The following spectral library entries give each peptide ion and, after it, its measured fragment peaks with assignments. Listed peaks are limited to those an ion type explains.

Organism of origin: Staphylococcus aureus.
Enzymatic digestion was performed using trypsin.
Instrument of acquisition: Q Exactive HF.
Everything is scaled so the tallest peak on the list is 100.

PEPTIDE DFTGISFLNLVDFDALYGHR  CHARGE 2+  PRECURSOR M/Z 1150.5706
175.1194 / 62% y1
201.1235 / 14% int. IS
228.1345 / 17% int. LN
235.1083 / 58% a2
258.1450 / 14% int. GIS
263.1034 / 40% b2
346.1410 / 12% b3-H2O
364.1502 / 13% b3
369.1991 / 29% y3
403.1621 / 53% b4-H2O
421.1726 / 27% b4
532.2620 / 26% y4
645.3473 / 12% y5
716.3845 / 100% y6
831.4077 / 20% y7
978.4823 / 76% y8
1076.4799 / 12% y9-NH3
1093.5081 / 71% y9
1192.5758 / 76% y10
1305.6575 / 39% y11
1402.6775 / 13% y12-NH3
1419.7061 / 68% y12
1532.7909 / 46% y13
1679.8613 / 37% y14
1766.8940 / 49% y15
Estimated probability: 0.99

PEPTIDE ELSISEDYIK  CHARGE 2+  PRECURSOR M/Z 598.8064
84.0450 / 22% imm(E-H2O)
84.0814 / 13% imm(K-NH3)
86.0970 / 100% imm(L/I)
102.0554 / 24% a1
129.1025 / 15% y1-H2O
130.0864 / 13% y1-NH3
136.0758 / 42% imm(Y)
147.1129 / 25% y1
173.1286 / 52% int. LS-CO
201.1235 / 17% int. LS
215.1392 / 92% a2
217.0819 / 11% int. SE
225.1235 / 15% b2-H2O
243.1341 / 14% b2
245.0770 / 6% int. ED
251.1027 / 10% int. DY-CO
260.1970 / 18% y2
279.0974 / 8% int. DY
312.1555 / 16% b3-H2O
332.1088 / 54% int. SED
423.2607 / 13% y3
495.1721 / 20% int. SEDY
538.2885 / 12% y4
667.3341 / 6% y5
754.3619 / 39% y6
867.4438 / 6% y7
954.4780 / 11% y8
Estimated probability: 0.99

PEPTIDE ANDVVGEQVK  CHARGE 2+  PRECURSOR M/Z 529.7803
84.0450 / 11% imm(E-H2O)
84.0814 / 12% imm(K-NH3)
101.0715 / 33% imm(Q)
129.1024 / 14% y1-H2O
130.0865 / 10% y1-NH3
147.1130 / 18% y1
158.0925 / 19% a2
169.0609 / 37% b2-NH3
186.0875 / 60% b2
246.1815 / 18% y2
283.1035 / 8% b3-H2O
284.0880 / 27% b3-NH3
286.1395 / 14% int. VGE
301.1144 / 100% b3
315.1300 / 52% int. GEQ
329.1458 / 9% int. NDV
356.2292 / 11% y3-H2O
357.2125 / 18% y3-NH3
372.1878 / 11% a4
374.2402 / 12% y3
400.1832 / 9% b4
414.1984 / 38% int. VGEQ
485.2718 / 11% y4-H2O
560.3041 / 56% y5
659.3725 / 58% y6
758.4426 / 12% y7
Estimated probability: 0.90

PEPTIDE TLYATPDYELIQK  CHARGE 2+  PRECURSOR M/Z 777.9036
129.1024 / 13% y1-H2O
130.0864 / 9% y1-NH3
136.0758 / 71% imm(Y)
147.1128 / 13% y1
173.0921 / 6% int. AT
185.0922 / 8% int. PD-CO
187.1442 / 100% a2
207.1129 / 16% int. YA-CO
213.0870 / 14% int. PD
215.1391 / 48% b2
235.1077 / 23% int. YA
242.1498 / 4% int. IQ
243.1338 / 4% int. EL
249.1596 / 6% int. LY-CO
257.1607 / 8% y2-H2O
258.1449 / 14% y2-NH3
275.1713 / 11% y2
277.1546 / 5% int. LY
293.1131 / 8% int. YE
318.1447 / 9% int. YAT-H2O
336.1551 / 9% int. YAT
360.1918 / 4% b3-H2O
376.1501 / 11% int. PDY
378.2022 / 14% b3
388.2552 / 10% y3
406.1971 / 9% int. YEL
408.1396 / 4% int. DYE
477.1983 / 6% int. TPDY
501.3390 / 11% y4
503.2663 / 5% y8^2+
505.1927 / 28% int. PDYE
618.2767 / 32% int. PDYEL
630.3817 / 5% y5
731.3603 / 9% int. PDYELI
793.4466 / 8% y6
908.4746 / 5% y7
1005.5248 / 20% y8
1106.5730 / 4% y9
1177.6144 / 4% y10
Estimated probability: 0.99

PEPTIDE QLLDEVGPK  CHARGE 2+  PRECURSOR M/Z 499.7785
70.0659 / 100% imm(P)
72.0815 / 9% imm(V)
84.0451 / 2% imm(E-H2O)
84.0814 / 13% imm(K-NH3)
86.0971 / 27% imm(L/I)
129.1025 / 12% y1-H2O
130.0865 / 13% y1-NH3
147.1130 / 18% y1
214.1552 / 2% a2
244.1659 / 3% y2
301.1871 / 5% y3
400.2574 / 2% y4
644.3242 / 3% y6
Estimated probability: 0.99

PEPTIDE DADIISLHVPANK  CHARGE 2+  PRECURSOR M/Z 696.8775
110.0717 / 23% imm(H)
129.1024 / 23% y1-H2O
130.0864 / 13% y1-NH3
141.1022 / 4% int. PA-CO
147.1129 / 16% y1
159.0765 / 29% a2
169.0972 / 6% int. PA
187.0715 / 44% b2
199.1807 / 4% int. II-CO
201.1235 / 27% int. IS
209.1398 / 4% int. HV-CO
227.1754 / 4% int. II
229.1185 / 9% int. DI
237.1348 / 8% int. HV
244.1291 / 7% y2-NH3
251.1505 / 5% int. LH
261.1558 / 20% y2
283.1400 / 10% int. PAN
284.0876 / 5% b3-H2O
300.1552 / 4% int. ADI
302.0984 / 100% b3
320.1718 / 4% int. SLH-H2O
332.1923 / 6% y3
338.1823 / 30% int. SLH
350.2185 / 6% int. LHV
387.1869 / 15% a4
411.2357 / 6% y4-H2O
412.2173 / 7% y4-NH3
415.1824 / 16% b4
429.2458 / 92% y4
433.2492 / 3% y8^2+
437.2502 / 17% int. SLHV
451.2664 / 18% int. ISLH
528.2665 / 3% b5
528.3148 / 11% y5
597.2881 / 7% b6-H2O
665.3740 / 6% y6
778.4521 / 4% y7
865.4398 / 3% b8
865.4892 / 6% y8
978.5742 / 5% y9
Estimated probability: 0.99